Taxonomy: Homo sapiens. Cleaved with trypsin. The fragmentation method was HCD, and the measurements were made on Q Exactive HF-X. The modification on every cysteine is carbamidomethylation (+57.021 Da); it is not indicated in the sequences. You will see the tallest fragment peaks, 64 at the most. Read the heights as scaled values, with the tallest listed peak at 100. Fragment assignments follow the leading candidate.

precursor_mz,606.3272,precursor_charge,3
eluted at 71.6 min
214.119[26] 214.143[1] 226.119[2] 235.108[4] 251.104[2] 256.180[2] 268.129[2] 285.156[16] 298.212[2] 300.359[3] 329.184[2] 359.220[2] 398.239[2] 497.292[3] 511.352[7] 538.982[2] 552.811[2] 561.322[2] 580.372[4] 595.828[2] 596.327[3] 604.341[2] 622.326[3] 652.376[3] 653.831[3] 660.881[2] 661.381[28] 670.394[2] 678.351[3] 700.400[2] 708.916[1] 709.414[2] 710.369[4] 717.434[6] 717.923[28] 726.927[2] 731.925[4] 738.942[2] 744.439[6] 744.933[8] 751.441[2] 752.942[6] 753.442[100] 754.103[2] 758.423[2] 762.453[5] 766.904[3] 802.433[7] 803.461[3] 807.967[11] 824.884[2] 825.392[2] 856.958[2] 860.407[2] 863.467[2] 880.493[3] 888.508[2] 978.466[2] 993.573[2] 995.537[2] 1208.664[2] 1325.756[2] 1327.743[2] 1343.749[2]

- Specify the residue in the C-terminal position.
  Arginine (R).

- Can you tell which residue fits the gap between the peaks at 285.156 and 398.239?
  Observed difference: 113.083. Matching residue: leucine or isoleucine (L/I). Residue mass: 113.084.

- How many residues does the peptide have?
  15 residues long.

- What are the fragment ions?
  y13-H3PO4++ at 753.442, y12-H3PO4++ at 717.923, y11-H3PO4++ at 661.381, b2 at 214.119, b3 at 285.156, y13++ at 802.433, y4 at 511.352, y6-H3PO4 at 717.434, y11++ at 710.369, y5-H3PO4 at 580.372, y8-H3PO4++ at 497.292, y12++ at 766.904, y10++ at 653.831, y5 at 678.351, y7-H3PO4 at 880.493, b4 at 398.239, b3-NH3 at 268.129, y9-H3PO4++ at 561.322, y8-H3PO4 at 993.573, b11-H3PO4 at 1208.664, LSQ internal at 329.184, y7 at 978.466, y4++ at 256.180, y6-H3PO4++ at 359.220, ALL internal at 298.212

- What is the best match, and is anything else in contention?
  NVALLSQLYHS[Phospho]PAR[Label:13C(6)]R[Label:13C(6)]
Estimated probability: 99%
Next best: none found

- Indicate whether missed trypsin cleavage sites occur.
  It has none.

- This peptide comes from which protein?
  ELAV-like protein 1 (ELAVL1, Q15717), residues 192 to 206.